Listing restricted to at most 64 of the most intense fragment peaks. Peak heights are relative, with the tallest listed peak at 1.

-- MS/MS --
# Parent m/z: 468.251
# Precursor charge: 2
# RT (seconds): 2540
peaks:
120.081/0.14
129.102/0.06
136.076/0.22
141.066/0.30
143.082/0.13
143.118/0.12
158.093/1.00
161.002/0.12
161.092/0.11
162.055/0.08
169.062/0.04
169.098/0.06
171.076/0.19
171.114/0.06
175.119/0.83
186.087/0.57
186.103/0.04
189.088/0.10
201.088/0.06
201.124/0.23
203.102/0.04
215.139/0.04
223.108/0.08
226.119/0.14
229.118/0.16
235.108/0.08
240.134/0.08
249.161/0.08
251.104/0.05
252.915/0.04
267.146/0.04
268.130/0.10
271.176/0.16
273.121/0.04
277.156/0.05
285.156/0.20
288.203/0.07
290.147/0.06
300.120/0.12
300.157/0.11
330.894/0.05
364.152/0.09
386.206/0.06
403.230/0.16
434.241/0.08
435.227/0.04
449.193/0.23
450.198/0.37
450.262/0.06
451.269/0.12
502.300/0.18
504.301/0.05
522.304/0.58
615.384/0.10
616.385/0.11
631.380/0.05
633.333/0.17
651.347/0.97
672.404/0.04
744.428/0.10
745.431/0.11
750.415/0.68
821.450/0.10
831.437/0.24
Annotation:
175.12 y1 +R
288.20 y2 +I
451.27 y3 +Y
522.30 y4 +A
651.35 y5 +E
750.42 y6 +V
821.45 y7 +A
186.09 b2 +NA
285.16 b3 +V
271.18 y2-17
434.24 y3-17
633.33 y5-18
169.06 b2-17
267.15 b3-18
268.13 b3-17
158.09 a2
143.12 int AV-28
171.11 int AV
201.09 int EA
201.12 int VE-28
229.12 int VE
235.11 int AY
249.16 int YI-28
277.16 int YI
300.16 int AVE
364.15 int EAY
136.08 Imm-Y
Candidate sequences:
#1 NAVEAYIR - very high, 99%
Modifications: none
Elemental formula: C41H66N12O13
Theoretical neutral mass: 934.4872 Da
Share of listed intensity explained: 64%
Bonds covered: 7 of 7
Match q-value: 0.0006
Protein match: Uncharacterized protein (PTSG_02304, F2U1T7)
Position in protein: 523-530
Observed mass: 934.487 Da

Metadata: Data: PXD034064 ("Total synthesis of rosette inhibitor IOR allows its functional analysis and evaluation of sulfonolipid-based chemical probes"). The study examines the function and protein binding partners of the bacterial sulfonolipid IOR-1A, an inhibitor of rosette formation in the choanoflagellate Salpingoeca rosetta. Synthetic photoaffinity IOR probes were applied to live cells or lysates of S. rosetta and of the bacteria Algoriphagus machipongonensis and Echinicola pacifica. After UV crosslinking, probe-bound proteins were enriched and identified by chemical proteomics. The proteins were cleaved with trypsin.